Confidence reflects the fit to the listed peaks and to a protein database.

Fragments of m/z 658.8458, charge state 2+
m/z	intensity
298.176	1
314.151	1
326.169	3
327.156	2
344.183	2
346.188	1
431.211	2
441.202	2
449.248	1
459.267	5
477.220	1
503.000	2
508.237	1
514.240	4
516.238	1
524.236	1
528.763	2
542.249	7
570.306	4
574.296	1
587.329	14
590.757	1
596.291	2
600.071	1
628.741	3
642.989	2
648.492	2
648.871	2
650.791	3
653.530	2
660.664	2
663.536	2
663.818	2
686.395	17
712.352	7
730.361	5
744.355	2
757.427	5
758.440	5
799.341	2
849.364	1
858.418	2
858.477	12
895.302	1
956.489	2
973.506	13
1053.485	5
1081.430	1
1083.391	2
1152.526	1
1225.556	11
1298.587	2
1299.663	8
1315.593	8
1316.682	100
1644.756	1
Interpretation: EK[+86.0368]DTAVQGNIR
ID confidence: 0.90
Next best: none
PTMs: hydroxyisobutyrylation on K2 | Chemical formula: C54H93N17O21 | Error: +2.9 ppm | Matched intensity: 69% | Backbone bonds with an ion: 6 of 10 | Species: Mus musculus | Precursor neutral mass: 1315.677 Da | Residues whose order the peaks leave open: E1-K2, G8-R11
Fragment ions:
y4	459.267
y5	587.329
y6	686.395
y7	757.427
y8	858.477
y9	973.506
b2	344.183
b6	730.361
b7	858.418
y5-NH3	570.306
y9-NH3	956.489
b2-H2O	326.169
b2-NH3	327.156
b3-H2O	441.202
b4-H2O	542.249
b6-H2O	712.352
a3	431.211
p	1316.682

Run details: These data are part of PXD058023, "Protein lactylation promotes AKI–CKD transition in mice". Sample from Mus musculus. Conditions of this sample: material: kidney. The protease used was trypsin. Spectrometer: timsTOF Pro. Charge deconvolution was applied to those fragments whose charge was readable.